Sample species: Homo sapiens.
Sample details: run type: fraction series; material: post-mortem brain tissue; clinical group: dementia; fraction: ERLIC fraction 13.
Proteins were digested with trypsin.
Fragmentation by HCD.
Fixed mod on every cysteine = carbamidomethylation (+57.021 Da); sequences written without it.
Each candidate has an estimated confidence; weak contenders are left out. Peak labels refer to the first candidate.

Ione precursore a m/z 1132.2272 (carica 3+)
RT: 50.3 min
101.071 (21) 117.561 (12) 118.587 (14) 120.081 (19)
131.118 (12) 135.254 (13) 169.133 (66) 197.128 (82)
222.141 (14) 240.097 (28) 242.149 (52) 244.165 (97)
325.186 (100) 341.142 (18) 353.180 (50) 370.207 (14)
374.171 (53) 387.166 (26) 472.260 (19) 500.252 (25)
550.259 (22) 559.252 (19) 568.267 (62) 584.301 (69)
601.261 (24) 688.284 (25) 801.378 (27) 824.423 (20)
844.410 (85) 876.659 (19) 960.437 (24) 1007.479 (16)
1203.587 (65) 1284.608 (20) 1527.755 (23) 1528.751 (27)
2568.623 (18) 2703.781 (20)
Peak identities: 101.071 Q immonium; 120.081 F immonium; 169.133 PV-CO internal; 197.128 PV internal; 240.097 b2; 242.149 QL internal; 244.165 y2; 325.186 a3; 341.142 PQD internal; 353.180 b3; 370.207 QLQ internal; 374.171 PFE internal; 387.166 PMTG internal; 500.252 PMTGI internal; 550.259 b5-H2O; 559.252 PFEGQ internal; 568.267 b5; 584.301 y5; 601.261 PYPQD internal; 688.284 PFEGQE internal; 844.410 y7; 1007.479 y8; 1203.587 y10; 1527.755 y13; 1528.751 y13 13C
First choice: [Gln->pyro-Glu]-QQLQSPFEGQEIPMTGIPVQPVYPYPQDPK - 0.90
PTMs: cyclisation to pyroglutamate on the N-terminus | Calculated mass: 3393.6591 Da | Precursor error: +0.2 ppm | Bond coverage: 9 of 29 | Protein: Protein shisa-4 (SHISA4, Q96DD7) | Protein positions: 119-148 | Organism: Homo sapiens | Precursor neutral mass: 3393.660 Da | Residues the ladder does not order: Q1-Q2, Q4-S5, P6-I17, P18-Q20, P21-V22, P24-Y25, P26-D28, P29-K30